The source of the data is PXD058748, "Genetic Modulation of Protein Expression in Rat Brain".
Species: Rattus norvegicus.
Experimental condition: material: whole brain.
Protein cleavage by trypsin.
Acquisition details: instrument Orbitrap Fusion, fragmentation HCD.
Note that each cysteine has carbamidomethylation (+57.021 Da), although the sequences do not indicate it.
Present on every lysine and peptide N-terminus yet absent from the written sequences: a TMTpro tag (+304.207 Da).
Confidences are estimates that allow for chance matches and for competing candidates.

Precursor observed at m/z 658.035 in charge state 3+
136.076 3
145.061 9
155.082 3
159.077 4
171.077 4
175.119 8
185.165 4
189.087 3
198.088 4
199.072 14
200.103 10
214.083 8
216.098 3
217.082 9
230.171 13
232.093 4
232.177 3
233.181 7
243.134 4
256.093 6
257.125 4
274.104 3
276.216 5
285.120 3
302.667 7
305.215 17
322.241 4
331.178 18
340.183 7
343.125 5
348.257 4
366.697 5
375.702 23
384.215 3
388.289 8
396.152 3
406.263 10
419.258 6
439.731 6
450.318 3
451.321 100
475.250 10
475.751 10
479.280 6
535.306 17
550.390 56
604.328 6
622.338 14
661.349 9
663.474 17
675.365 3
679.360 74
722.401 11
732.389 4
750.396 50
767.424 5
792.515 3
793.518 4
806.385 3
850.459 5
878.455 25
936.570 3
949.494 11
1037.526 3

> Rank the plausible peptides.
TESGAQASGSELVK
Confidence: confident, 99%
Close rivals: none found

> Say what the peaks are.
451.321  y1
550.390  y2
663.474  y3
792.515  y4
936.570  y6
406.263  b1
535.306  b2
622.338  b3
679.360  b4
750.396  b5
878.455  b6
949.494  b7
604.328  b3-H2O
661.349  b4-H2O
732.389  b5-H2O
722.401  a5
850.459  a6
145.061  SG internal
159.077  AS internal
189.087  ES-CO internal
198.088  SGA-H2O internal
199.072  ES-H2O internal
200.103  AQ internal
214.083  SGS-H2O internal
216.098  SGA internal
217.082  ES internal
232.093  SGS internal
243.134  EL internal
256.093  ESG-H2O internal
257.125  GAQ internal
274.104  ESG internal
305.215  intact tag

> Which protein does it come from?
Dedicator of cytokinesis 9 (Dock9, F1LSM8), residues 835 to 848.

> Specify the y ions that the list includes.
y1, y2, y3, y4 and y6.

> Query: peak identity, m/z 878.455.
Peak m/z 878.455 -> b6: the first 6 residues (TESGAQ), charge 1+.

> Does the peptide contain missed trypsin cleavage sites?
There are none.